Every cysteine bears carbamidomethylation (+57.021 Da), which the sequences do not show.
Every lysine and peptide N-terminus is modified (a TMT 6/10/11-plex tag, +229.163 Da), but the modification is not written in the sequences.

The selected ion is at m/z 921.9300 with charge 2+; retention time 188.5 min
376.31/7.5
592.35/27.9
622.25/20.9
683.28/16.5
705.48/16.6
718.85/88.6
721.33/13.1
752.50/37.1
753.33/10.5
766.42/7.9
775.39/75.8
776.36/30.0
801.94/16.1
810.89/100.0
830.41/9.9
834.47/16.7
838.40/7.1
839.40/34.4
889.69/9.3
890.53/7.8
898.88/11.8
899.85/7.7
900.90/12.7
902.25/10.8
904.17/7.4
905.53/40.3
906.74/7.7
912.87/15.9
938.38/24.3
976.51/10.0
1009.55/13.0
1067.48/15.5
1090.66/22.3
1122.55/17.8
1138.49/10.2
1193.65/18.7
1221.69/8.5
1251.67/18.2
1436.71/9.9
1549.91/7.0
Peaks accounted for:
905.53  b6+
938.38  y10+
1193.65  b9+
1122.55  b8+
912.87  parent-H2O++
1067.48  y11+
721.33  y8+
1436.71  b12+
1549.91  b13+
Top candidate: M[Oxidation]VNSVEGCAGDALAGF (90%)
Formula: C74[13C]4H124N19[15N]O27S2 | Mass error: -2.0 ppm | Backbone bonds with an ion: 6 of 15 | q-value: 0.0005 | Protein's organism: Rattus norvegicus | Observed mass: 1841.845 Da | Peptide ends: one end was not made by the enzyme

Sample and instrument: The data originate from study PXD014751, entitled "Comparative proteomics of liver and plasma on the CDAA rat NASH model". organism=Rattus norvegicus. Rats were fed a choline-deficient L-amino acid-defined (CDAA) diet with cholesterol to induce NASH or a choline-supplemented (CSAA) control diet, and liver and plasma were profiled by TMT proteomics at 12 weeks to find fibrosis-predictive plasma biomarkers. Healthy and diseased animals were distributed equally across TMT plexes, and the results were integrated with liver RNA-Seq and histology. Sample conditions: strain: Han Wistar (RjHan:WI); time: 12 weeks on diet; diet: CDAA and CSAA animals mixed in one TMT plex. Peptides were produced with trypsin as the protease. Note that the data were acquired on Orbitrap Fusion Lumos with CID fragmentation. MS2 resolution: low (0.5 m/z tolerance).